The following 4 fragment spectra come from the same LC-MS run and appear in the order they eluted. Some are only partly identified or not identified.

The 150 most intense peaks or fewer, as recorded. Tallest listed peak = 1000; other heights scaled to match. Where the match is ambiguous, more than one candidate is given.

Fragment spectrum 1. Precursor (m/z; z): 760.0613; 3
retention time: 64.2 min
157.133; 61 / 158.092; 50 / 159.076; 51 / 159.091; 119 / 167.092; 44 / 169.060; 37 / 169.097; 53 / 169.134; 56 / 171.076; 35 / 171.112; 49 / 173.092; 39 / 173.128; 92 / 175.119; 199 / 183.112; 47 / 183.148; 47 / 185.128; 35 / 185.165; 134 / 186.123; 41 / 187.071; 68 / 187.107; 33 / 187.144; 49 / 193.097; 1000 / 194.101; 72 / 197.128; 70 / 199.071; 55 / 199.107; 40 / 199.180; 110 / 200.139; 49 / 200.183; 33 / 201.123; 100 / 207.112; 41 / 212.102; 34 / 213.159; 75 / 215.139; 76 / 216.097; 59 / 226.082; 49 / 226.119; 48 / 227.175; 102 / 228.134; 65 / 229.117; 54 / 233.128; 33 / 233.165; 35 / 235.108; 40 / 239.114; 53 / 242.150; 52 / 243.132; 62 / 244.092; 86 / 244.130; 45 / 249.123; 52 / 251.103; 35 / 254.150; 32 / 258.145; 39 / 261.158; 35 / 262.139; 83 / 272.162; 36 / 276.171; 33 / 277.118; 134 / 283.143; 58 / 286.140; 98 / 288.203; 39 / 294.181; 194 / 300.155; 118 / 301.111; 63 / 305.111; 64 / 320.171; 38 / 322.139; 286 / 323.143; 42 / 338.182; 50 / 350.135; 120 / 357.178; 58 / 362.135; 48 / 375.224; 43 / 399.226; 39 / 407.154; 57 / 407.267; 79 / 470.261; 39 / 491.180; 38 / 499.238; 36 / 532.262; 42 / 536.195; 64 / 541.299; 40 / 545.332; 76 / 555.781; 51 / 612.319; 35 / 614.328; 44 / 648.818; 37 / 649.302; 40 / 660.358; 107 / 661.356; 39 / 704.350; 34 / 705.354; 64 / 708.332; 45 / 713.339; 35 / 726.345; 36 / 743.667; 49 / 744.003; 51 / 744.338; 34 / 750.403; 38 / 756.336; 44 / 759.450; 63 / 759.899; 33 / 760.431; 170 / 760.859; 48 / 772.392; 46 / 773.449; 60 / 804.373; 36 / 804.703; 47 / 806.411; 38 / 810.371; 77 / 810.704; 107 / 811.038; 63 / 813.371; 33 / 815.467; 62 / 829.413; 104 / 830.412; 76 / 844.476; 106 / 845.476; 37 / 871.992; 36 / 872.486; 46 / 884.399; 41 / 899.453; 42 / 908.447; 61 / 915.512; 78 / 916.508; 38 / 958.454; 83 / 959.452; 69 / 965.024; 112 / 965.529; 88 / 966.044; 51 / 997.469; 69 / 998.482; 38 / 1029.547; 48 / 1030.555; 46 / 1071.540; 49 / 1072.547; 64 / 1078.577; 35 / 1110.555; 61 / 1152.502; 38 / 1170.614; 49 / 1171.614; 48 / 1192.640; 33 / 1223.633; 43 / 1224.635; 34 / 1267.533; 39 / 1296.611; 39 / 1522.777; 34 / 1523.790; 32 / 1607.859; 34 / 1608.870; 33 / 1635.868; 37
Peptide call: [+57.0215]-YEGEIIQSDRPGENILLFK [outside chance]
Peak identities:
a_1	193.097
a_2	322.139
y_2	294.181
b_2	350.135
internal-GEI	300.155
y_17^2	965.024
y_17^2 13C	965.529
y_3	407.267
a_1 13C	194.101
b_4	536.195
internal-GEN	301.111
internal-ENI	357.178
b_3	407.154
y_18^2	1029.547
y_15^2 13C	872.486
a_2 13C	323.143
internal-ENIL	470.261
y_13-NH3^2	750.403
y_15^2	871.992
y_2-H2O	276.171

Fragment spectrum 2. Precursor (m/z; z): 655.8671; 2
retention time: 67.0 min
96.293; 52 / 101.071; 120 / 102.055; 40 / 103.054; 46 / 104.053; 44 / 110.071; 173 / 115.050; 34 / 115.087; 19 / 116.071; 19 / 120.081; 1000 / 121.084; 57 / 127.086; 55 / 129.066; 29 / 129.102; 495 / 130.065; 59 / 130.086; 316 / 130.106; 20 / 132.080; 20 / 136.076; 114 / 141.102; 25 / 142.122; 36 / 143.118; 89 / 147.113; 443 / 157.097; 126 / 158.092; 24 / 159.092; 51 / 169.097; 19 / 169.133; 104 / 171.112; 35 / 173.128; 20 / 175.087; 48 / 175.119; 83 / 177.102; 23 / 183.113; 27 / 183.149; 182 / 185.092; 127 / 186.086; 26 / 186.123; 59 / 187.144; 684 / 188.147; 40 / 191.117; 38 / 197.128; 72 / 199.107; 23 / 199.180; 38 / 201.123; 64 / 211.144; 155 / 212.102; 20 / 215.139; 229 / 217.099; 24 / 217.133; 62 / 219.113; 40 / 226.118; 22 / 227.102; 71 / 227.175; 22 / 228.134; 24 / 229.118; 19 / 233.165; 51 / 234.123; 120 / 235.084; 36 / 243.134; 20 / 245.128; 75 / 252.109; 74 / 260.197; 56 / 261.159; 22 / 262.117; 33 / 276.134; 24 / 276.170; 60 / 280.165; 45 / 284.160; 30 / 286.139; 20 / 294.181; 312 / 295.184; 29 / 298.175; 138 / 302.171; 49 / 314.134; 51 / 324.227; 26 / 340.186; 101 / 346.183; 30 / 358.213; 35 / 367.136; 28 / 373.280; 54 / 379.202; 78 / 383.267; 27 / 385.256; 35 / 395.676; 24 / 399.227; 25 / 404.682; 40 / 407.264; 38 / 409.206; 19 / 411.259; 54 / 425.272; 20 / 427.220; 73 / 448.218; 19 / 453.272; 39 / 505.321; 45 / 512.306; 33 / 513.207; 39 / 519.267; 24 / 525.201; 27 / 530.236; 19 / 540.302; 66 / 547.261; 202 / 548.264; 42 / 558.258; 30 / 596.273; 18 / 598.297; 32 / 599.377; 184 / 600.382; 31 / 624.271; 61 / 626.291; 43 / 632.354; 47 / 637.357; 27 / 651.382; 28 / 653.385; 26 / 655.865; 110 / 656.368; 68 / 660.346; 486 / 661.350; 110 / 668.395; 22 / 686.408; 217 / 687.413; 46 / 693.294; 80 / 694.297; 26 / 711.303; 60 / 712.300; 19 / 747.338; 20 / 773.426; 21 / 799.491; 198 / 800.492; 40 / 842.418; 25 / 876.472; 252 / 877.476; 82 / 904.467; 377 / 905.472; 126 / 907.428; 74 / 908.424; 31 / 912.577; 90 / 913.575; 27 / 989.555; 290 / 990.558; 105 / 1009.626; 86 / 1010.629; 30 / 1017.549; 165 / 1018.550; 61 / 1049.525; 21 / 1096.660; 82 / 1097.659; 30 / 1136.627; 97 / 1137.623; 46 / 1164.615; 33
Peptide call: [+57.0215]-RFGELPFLFK [uncertain]; or RFGE[+57.0215]LPFLFK [outside chance]
Peak identities, taking the likeliest candidate:
Imm-F	120.081
y_1-H2O	129.102
b_5	660.346
y_1	147.113
b_7	904.467
y_1-NH3	130.086
y_2	294.181
a_8	989.555
a_7	876.472
b_4	547.261
b_8	1017.549
b_7 13C	905.472
b_5 13C	661.350
precursor^2	655.865
a_8 13C	990.558
internal-ELP	340.186
a_9	1136.627
a_7 13C	877.476
b_6^2	379.202
precursor^2 13C	656.368
y_9-H2O^2	540.302
b_8 13C	1018.550
y_2-H2O	276.170
Imm-F 13C	121.084
a_5	632.354
a_9 13C	1137.623
b_4 13C	548.264
Imm-E	102.055
y_3	407.264
internal-LPF	358.213
b_9	1164.615
y_2 13C	295.184
y_5	651.382
a_4	519.267
y_1-H2O 13C	130.106
b_4-NH3	530.236

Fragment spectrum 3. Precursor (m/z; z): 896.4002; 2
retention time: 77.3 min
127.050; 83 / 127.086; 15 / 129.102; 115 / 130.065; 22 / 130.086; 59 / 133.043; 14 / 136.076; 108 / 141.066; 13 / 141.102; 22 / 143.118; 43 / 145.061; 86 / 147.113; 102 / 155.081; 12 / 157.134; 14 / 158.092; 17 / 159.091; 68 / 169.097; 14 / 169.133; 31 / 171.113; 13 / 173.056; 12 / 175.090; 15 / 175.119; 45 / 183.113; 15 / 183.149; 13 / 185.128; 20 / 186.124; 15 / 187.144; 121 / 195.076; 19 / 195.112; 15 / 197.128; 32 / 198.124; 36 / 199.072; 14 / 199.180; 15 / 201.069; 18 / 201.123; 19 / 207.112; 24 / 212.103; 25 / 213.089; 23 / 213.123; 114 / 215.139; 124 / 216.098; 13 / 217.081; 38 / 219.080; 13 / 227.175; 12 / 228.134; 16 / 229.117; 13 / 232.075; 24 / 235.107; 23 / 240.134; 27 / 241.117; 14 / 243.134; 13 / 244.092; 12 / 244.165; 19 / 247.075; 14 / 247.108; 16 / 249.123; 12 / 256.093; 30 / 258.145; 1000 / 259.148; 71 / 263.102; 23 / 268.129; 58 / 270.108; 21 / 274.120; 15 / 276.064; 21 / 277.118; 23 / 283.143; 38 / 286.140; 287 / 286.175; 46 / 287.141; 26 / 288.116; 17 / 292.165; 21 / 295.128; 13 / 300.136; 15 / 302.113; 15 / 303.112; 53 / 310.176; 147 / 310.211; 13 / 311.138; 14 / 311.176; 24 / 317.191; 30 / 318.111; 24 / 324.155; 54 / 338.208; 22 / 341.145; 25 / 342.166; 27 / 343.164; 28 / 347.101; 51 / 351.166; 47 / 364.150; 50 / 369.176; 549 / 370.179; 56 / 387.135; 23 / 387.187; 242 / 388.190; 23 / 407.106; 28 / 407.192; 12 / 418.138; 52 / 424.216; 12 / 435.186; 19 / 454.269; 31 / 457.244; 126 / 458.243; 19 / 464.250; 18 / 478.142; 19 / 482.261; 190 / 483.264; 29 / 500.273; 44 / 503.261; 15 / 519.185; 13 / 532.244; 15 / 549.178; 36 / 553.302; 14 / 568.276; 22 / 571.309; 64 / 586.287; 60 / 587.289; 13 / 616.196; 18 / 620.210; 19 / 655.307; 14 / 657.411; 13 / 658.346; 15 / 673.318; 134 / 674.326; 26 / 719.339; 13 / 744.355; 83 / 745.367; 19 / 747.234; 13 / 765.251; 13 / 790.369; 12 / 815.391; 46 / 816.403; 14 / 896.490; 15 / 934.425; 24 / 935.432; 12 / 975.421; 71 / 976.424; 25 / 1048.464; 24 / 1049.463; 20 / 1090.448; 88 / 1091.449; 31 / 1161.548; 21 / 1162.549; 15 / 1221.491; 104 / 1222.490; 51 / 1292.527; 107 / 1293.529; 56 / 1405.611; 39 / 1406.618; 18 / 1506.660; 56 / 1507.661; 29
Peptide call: [+57.0215]-DITLAMDC[+57.0215]AASEFYK [favoured]
Peak identities:
a_2	258.145
b_3-H2O	369.176
b_2	286.140
b_3	387.187
b_4-H2O	482.261
y_2	310.176
y_5	673.318
y_3	457.244
internal-IT	215.139
internal-IT-CO	187.144
y_1-H2O	129.102
Imm-Y	136.076
y_11	1292.527
y_10	1221.491
y_1	147.113
y_9	1090.448
a_1	145.061
y_6	744.355
y_8	975.421
a_2 13C	259.148
b_5	571.309
y_4	586.287
y_1-NH3	130.086
b_2-H2O	268.129
b_3-H2O 13C	370.179
y_13	1506.660
y_11 13C	1293.529
internal-C[+57.0215]AA	303.112
internal-DC[+57.0215]AA	418.138
internal-DC[+57.0215]A	347.101
y_10 13C	1222.490
internal-SEF	364.150
internal-TLA	286.175
y_7	815.391
b_4	500.273
y_12	1405.611
internal-FY-CO	283.143
internal-SE	217.081
internal-IT-H2O	197.128
y_9 13C	1091.449
y_13 13C	1507.661
b_4-H2O 13C	483.264
internal-MDC[+57.0215]	407.106
y_5 13C	674.326
b_2 13C	287.141
y_8 13C	976.424
internal-C[+57.0215]A	232.075
internal-AMD	318.111
internal-EF	277.118
b_3 13C	388.190
y_4-H2O	568.276
internal-ASE-H2O	270.108
y_2-H2O	292.165
internal-DC[+57.0215]	276.064
internal-LA	185.128
internal-AMDC[+57.0215]	478.142
internal-ASEF	435.186
y_12 13C	1406.618
internal-ASE	288.116
Imm-C(cam)	133.043
internal-LA-CO	157.134
internal-SE-H2O	199.072
internal-MD	247.075
y_5-H2O	655.307
internal-FY	311.138
b_5-H2O	553.302
y_4 13C	587.289
internal-MD-CO	219.080
internal-EF-CO	249.123
b_1	173.056

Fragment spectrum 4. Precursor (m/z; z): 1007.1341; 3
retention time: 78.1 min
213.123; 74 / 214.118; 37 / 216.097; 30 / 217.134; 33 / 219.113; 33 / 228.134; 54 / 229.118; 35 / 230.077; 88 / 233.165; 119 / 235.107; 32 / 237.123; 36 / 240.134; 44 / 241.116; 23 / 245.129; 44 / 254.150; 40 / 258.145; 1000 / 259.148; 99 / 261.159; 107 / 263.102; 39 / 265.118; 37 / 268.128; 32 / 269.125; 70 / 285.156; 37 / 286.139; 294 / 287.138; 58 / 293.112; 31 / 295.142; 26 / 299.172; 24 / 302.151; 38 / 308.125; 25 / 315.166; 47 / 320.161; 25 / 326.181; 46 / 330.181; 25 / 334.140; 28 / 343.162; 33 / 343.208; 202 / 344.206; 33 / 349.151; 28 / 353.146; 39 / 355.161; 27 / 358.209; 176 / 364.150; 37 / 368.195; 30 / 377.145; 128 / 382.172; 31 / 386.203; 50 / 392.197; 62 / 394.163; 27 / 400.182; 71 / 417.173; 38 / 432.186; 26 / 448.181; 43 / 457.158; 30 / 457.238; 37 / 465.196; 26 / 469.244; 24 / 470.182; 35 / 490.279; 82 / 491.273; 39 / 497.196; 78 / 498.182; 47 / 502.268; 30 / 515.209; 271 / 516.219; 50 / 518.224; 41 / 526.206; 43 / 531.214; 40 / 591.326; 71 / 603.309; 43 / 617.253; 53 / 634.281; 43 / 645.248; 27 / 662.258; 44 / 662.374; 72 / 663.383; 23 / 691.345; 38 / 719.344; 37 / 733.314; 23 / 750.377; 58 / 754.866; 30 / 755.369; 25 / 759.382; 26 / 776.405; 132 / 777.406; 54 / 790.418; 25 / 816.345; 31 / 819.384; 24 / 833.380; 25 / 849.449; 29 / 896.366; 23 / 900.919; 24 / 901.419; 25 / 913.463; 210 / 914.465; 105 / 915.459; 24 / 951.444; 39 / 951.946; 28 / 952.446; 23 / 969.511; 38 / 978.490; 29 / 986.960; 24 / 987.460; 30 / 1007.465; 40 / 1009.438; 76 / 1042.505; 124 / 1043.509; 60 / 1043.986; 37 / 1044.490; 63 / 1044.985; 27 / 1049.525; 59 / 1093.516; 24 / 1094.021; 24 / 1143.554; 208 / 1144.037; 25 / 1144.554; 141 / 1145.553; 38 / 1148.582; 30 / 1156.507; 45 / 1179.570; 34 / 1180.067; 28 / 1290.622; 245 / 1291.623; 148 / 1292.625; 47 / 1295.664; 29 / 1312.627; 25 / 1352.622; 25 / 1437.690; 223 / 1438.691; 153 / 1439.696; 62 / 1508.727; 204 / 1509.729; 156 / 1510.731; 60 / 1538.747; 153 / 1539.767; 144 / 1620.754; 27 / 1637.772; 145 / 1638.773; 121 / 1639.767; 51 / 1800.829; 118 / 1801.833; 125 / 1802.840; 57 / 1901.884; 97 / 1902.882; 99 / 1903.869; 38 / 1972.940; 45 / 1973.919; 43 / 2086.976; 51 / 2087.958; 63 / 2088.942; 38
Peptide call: [+57.0215]-DLNDFATVNATYEAFFTEHNATFPAR [uncertain]; or D[+57.0215]LNDFATVNATYEAFFTEHNATFPAR [outside chance]
Peak identities, taking the likeliest candidate:
a_2	258.145
b_2	286.139
b_4	515.209
y_11	1290.622
y_12	1437.690
y_8	913.463
y_10	1143.554
y_13	1508.727
y_3	343.208
y_13 13C	1509.729
y_12 13C	1438.691
y_11 13C	1291.623
y_14	1637.772
y_10 13C	1144.554
y_7	776.405
internal-NDF	377.145
y_15 13C	1801.833
y_9	1042.505
y_14 13C	1638.773
y_15	1800.829
y_8 13C	914.465
y_16 13C	1902.882
a_2 13C	259.148
y_16	1901.884
internal-ND	230.077
y_4	490.279
b_4-H2O	497.196
y_5	591.326
b_3	400.182
y_18^2 13C	1044.490
y_12 13C2	1439.696
y_9 13C	1043.509
y_13 13C2	1510.731
y_15 13C2	1802.840
internal-LN	228.134
y_7 13C	777.406
y_18	2086.976
y_14 13C2	1639.767
internal-ATVN	386.203
b_4-NH3	498.182
y_11 13C2	1292.625
internal-TVN	315.166
y_3-NH3	326.181
internal-FP	245.129
internal-NDFA	448.181
y_16^2	951.444
internal-DF	263.102
internal-FAT-H2O	302.151
y_10 13C2	1145.553
internal-YEA	364.150
internal-VNA	285.156
y_18^2	1043.986
y_8^2	457.238
internal-TY	265.118
internal-VN	214.118
y_12^2	719.344
internal-TY-CO	237.123
y_21^2	1179.570
internal-FA	219.113
internal-LND	343.162
internal-FP-CO	217.134
b_2-H2O	268.128
internal-DF-CO	235.107
internal-YE	293.112
b_3-H2O	382.172
b_7-H2O	816.345
y_17^2 13C	987.460
y_13^2	754.866
y_21^2 13C	1180.067
y_16^2 13C	951.946
internal-DFA	334.140
y_18^2 13C2	1044.985
y_14-NH3	1620.754
internal-TYE	394.163
b_5-NH3	645.248
internal-FF	295.142
internal-ATYE	465.196
y_7-NH3	759.382
y_15^2 13C	901.419
y_13^2 13C	755.369
y_20^2	1144.037
internal-FAT	320.161
y_19^2	1093.516
y_15^2	900.919
y_14^2	819.384
y_17^2	986.960
y_19^2 13C	1094.021
y_16^2 13C2	952.446
b_6	733.314

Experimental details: Sample from Escherichia coli. Proteolysis was carried out with trypsin. Setup: Q Exactive, HCD.